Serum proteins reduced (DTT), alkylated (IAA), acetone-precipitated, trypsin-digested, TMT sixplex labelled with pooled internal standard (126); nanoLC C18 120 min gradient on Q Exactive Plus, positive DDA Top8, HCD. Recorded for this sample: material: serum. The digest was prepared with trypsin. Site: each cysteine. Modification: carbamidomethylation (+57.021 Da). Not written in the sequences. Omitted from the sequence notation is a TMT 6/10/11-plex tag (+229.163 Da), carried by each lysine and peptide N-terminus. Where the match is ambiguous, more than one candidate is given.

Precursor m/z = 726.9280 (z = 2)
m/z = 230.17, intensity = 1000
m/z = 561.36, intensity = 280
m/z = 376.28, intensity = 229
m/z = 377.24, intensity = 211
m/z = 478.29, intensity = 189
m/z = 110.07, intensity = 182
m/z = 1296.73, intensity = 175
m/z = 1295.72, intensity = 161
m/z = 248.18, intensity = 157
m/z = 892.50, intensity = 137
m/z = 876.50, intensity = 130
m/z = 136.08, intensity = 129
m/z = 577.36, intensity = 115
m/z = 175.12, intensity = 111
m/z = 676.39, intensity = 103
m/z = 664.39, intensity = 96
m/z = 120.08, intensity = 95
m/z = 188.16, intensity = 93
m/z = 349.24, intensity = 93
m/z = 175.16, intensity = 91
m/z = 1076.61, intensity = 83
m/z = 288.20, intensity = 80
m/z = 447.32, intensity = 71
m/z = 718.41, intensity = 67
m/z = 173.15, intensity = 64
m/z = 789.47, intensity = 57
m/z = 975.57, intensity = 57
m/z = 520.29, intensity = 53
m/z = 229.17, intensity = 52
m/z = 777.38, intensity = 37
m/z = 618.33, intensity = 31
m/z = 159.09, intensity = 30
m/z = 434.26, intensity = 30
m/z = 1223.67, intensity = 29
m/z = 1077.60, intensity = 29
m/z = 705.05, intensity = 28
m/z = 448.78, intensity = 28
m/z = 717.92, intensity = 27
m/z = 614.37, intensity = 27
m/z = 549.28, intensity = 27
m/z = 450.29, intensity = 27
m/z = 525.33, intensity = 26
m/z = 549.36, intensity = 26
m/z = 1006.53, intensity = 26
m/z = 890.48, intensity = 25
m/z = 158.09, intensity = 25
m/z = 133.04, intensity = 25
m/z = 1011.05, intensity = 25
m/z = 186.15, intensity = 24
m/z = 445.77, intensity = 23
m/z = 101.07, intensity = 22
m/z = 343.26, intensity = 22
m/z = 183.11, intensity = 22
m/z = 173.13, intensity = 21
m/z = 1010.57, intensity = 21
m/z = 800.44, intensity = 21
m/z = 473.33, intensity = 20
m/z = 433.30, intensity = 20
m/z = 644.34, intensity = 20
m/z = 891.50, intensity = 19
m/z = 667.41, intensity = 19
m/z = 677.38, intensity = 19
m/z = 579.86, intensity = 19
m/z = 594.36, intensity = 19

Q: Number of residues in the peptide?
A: Number of residues: 9.

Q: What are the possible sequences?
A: FTVLDSQGK, 0.85 or FTVLSDQGK, 0.15

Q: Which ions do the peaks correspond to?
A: y1 (376.28) | y2 (433.30) | y3 (561.36) | y6 (876.50) | y7 (975.57) | y8 (1076.61) | b1 (377.24) | b2 (478.29) | b3 (577.36) | b6 (892.50) | b8 (1077.60) | a1 (349.24) | a2 (450.29) | a3 (549.36) | precursor-H2O^2 (717.92) | precursor-NH3^2 (718.41) | Imm-Q (101.07) | Imm-F (120.08) | intact tag (230.17)

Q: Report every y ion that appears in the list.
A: y1, y2, y3, y6, y7 and y8.

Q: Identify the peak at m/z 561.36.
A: The peak at m/z 561.36 is the ion y3, which here means the last 3 residues (QGK), charge 1+.

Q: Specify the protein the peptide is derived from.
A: UDP-glucose glycoprotein glucosyltransferase 1 (UGGT1, A0ABI7YAP5), residues 723 to 731.